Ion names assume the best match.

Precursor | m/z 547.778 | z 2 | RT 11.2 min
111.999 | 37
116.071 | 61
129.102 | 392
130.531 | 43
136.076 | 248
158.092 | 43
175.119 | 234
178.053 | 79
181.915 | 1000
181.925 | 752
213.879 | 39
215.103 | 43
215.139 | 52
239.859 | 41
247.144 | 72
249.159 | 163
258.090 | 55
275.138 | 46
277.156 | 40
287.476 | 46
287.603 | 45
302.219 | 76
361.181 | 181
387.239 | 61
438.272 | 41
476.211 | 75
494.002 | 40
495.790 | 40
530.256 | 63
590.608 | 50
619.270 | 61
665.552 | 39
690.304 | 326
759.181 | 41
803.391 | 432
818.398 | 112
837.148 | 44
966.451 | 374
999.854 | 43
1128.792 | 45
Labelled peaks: y1 = 175.119, y3 = 361.181, y5 = 619.270, y6 = 690.304, y7 = 803.391, y8 = 966.451, y1-NH3 = 158.092, b2-NH3 = 275.138, b3-H2O = 387.239, immonium Y = 136.076
Best candidate: KYLAEEADR
P(correct): 99%
PTMs: none
Chemical formula: C47H75N13O17
Matched intensity: 35%
Neutral mass: 1093.541 Da
Cleavage: one end was not made by the enzyme

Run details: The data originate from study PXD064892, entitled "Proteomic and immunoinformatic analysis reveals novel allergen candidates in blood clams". Digestion was done with trypsin. Measurements were performed with Orbitrap Exploris 240 as the instrument.